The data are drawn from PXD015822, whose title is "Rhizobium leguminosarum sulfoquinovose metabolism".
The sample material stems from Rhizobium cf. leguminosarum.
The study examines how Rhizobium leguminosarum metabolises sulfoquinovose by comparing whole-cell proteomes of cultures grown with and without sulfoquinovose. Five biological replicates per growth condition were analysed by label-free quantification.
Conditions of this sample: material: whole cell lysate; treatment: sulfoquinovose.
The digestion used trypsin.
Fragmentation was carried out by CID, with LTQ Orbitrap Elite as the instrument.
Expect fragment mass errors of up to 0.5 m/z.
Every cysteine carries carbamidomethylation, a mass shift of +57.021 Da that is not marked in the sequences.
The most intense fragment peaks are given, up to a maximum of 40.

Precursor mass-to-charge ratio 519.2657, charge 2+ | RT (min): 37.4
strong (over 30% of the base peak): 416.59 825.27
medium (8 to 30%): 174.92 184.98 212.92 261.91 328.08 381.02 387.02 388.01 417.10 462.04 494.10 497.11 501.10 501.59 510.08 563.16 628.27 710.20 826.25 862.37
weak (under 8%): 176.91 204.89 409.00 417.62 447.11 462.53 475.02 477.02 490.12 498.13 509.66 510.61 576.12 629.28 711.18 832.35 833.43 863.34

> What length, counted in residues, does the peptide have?
Number of residues: 9.

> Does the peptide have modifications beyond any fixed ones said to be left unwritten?
No modification to report.

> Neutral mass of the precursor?
Applying (m/z − 1.00728) × 2 yields 1036.517 Da.

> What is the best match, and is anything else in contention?
IVDFTSEAR (confident)

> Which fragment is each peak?
174.92 y1 +R; 462.04 y4 +SEA; 563.16 y5 +T; 710.20 y6 +F; 825.27 y7 +D; 462.53 y8(2+) +V; 212.92 b2 +IV; 328.08 b3 +D; 475.02 b4 +F; 576.12 b5 +T; 863.34 b8 +SEA; 184.98 a2; 447.11 a4; 510.08 precursor-H2O(2+); 711.18 y6+i; 826.25 y7+i

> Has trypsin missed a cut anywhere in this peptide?
No missed cleavages.

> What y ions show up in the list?
y1, y4, y5, y6, y7 and y8.

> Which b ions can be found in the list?
b2, b3, b4, b5 and b8.

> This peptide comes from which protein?
2',3'-cyclic-nucleotide 2'-phosphodiesterase (cpdB, A0A154I9U2, Rhizobium leguminosarum), residues 337 to 345; number of other genes with the same peptide: 17.